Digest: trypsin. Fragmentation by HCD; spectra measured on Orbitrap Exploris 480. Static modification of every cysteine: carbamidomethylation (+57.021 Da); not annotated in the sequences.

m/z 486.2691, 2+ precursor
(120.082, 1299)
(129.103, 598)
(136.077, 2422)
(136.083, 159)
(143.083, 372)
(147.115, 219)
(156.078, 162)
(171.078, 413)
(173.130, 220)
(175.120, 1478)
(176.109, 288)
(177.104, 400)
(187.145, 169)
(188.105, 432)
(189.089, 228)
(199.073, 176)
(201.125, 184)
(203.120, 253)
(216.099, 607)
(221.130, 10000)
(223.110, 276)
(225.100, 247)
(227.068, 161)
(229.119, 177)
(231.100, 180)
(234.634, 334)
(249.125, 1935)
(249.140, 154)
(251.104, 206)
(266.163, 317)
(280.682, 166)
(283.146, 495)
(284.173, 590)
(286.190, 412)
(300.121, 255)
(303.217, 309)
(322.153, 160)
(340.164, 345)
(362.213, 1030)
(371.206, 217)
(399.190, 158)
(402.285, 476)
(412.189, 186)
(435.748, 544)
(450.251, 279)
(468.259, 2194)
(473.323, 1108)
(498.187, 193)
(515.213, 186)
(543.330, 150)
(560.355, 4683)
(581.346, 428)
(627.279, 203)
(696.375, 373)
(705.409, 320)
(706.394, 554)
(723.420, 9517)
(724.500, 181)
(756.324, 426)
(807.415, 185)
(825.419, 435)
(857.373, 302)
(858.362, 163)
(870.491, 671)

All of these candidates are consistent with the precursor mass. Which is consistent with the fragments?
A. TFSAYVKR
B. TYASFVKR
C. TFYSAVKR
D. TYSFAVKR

Chosen: C (TFYSAVKR).

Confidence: 0.99
Peak assignments: 120.082 F immonium, 136.077 Y immonium, 175.120 y1, 221.130 a2, 223.110 internal YS-28, 249.125 b2, 251.104 internal YS, 280.682 y5^2+, 286.190 y2-17, 303.217 y2, 362.213 y6^2+, 402.285 y3, 412.189 b3, 435.748 y7^2+, 473.323 y4, 543.330 y5-17, 560.355 y5, 705.409 y6-18, 706.394 y6-17, 723.420 y6, 870.491 y7